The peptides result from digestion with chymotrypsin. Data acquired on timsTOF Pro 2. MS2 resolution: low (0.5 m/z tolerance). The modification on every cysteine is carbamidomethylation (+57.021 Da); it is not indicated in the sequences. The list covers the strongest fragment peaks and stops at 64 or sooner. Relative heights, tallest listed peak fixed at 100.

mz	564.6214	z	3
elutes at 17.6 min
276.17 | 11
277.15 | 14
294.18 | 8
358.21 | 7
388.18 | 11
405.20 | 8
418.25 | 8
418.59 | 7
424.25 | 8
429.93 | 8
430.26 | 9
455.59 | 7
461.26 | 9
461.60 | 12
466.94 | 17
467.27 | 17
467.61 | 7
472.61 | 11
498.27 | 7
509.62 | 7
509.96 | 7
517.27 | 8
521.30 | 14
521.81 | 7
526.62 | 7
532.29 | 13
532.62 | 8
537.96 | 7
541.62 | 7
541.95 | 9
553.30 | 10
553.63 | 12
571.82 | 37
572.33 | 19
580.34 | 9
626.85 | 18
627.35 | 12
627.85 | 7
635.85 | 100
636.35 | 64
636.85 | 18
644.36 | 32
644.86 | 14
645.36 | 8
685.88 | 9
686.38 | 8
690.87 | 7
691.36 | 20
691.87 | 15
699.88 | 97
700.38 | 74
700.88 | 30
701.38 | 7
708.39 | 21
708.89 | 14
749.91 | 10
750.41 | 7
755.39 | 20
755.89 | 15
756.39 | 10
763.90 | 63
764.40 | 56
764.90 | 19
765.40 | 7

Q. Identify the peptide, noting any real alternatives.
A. LKDCPTGRITQQQF, high, 99%

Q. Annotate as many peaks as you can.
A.
294.18  y2
764.40  y6
517.27  b4
571.82  b10²⁺
635.85  b11²⁺
699.88  b12²⁺
763.90  b13²⁺
276.17  y2-H2O
277.15  y2-NH3
405.20  y3-NH3
532.29  y4-H2O

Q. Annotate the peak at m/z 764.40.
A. Identity of m/z 764.40: y6 - the last 6 residues (ITQQQF), charge 1+.

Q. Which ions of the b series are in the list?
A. b4, b10, b11, b12 and b13.

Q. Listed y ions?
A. y2 and y6.

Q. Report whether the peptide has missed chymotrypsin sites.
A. 1 left uncut: after L1.